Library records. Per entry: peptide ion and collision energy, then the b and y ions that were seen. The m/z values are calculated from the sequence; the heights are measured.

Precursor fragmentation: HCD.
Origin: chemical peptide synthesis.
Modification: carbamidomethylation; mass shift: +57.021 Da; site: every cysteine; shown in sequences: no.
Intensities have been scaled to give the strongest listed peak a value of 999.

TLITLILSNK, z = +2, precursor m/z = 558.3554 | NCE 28
(901.57 999) y8
(788.49 871) y7
(215.14 862) b2
(687.44 277) y6
(574.36 258) y5
(348.19 165) y3
(461.27 159) y4
(328.22 153) b3
(429.27 70) b4
(451.29 50) y8(2+)
(261.16 45) y2
(542.35 35) b5
(1014.66 30) y9
(655.44 29) b6
(147.11 26) y1
(344.22 8) y6(2+)

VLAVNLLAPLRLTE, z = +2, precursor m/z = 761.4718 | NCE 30
(728.43 999) y6
(799.47 976) y7
(912.55 864) y8
(284.20 758) b3
(1139.68 561) y10
(213.16 517) b2
(1025.64 227) y9
(610.39 201) b6
(1309.78 160) y12
(1238.75 136) y11
(497.31 124) b5
(383.27 92) b4
(518.29 70) y4
(249.11 52) y2
(723.48 48) b7
(794.51 28) b8
(148.06 21) y1
(1160.75 18) b11
(631.38 17) y5
(1273.84 16) b12
(580.88 16) b11(2+)
(362.19 9) y3
(891.57 9) b9
(400.24 6) y7(2+)
(1422.87 6) y13
(637.42 6) b12(2+)

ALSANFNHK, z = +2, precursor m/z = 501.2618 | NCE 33
(817.40 999) y7
(185.13 345) b2
(659.33 269) y5
(730.36 243) y6
(409.20 225) y7(2+)
(284.17 198) y2
(398.21 138) y3
(545.28 126) y4
(465.74 81) y8(2+)
(272.16 74) b3
(365.69 63) y6(2+)
(147.11 57) y1
(330.17 36) y5(2+)
(930.48 28) y8
(457.24 15) b5